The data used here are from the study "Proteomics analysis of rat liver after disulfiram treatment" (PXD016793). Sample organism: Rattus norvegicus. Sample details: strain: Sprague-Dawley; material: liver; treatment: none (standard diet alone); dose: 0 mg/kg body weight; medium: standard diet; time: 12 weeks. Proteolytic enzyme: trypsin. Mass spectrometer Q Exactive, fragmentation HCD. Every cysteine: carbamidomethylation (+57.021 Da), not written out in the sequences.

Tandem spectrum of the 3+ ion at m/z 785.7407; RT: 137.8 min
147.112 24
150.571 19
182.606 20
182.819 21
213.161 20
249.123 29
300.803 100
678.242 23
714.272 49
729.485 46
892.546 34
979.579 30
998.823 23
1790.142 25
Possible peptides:
* [-17.0265]-QLMDNEVLMAFTSYATIILAK - 0.90
Chemical formula: C107H171N23O32S2; Calculated monoisotopic mass: 2354.1902 Da; Bond coverage: 5 of 20; Protein match: Microsomal glutathione S-transferase 1 (Mgst1, P08011); Protein positions: 6-26; Taxon: Rattus norvegicus; Precursor neutral mass: 2354.200 Da; Residues the ladder does not order: Q1-E6, V7-T12, A15-A20
Marked peaks: {"147.112": "y1", "729.485": "y7", "892.546": "y8", "979.579": "y9", "714.272": "b6"}